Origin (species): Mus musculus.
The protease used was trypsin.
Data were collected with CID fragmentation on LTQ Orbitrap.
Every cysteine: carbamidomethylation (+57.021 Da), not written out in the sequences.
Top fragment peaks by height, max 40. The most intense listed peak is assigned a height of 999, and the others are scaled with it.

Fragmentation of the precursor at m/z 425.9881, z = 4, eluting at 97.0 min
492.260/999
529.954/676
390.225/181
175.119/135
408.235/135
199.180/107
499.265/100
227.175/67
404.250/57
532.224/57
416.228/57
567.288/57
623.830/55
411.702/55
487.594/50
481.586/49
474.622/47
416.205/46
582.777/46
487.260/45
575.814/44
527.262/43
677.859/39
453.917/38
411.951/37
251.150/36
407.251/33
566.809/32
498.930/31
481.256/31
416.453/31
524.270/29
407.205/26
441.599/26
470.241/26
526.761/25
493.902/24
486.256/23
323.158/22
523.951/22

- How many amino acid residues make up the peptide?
  15 residues.

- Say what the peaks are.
  404.250: y4; 567.288: y10(2+); 623.830: y11(2+) +I; 453.917: y12(3+) +I; 492.260: y13(3+) +D; 529.954: y14(3+) +L; 227.175: b2 +LL; 575.814: b10(2+); 677.859: b12(2+) +FG; 411.702: y8-H2O(2+); 566.809: b10-H2O(2+); 199.180: a2; 251.150: internal IH; 407.251: internal IHR

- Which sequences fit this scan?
  LLDIIHRDSSFGLSK, probability 99%

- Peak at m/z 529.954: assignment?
  For m/z 529.954, the assignment is y14(3+): the last 14 residues (LDIIHRDSSFGLSK), charge 3+.